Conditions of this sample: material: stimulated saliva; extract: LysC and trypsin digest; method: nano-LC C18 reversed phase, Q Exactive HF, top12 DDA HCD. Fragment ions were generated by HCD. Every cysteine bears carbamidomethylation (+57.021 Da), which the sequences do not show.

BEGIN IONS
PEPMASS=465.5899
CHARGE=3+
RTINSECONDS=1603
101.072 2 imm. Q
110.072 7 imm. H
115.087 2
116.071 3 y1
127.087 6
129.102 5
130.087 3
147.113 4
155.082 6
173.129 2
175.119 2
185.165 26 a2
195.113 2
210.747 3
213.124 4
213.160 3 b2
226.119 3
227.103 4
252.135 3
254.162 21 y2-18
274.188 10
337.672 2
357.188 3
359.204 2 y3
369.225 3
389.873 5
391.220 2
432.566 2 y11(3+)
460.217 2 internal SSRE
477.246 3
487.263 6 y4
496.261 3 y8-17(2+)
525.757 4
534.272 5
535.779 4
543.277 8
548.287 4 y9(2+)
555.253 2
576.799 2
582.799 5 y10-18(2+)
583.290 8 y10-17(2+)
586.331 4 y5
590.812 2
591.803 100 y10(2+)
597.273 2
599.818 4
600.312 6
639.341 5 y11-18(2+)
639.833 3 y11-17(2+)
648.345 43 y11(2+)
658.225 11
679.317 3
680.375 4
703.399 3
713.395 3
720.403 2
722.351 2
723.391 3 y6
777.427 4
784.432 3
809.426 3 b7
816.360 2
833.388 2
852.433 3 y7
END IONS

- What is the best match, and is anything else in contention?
  VISSREHVQSRP (0.99)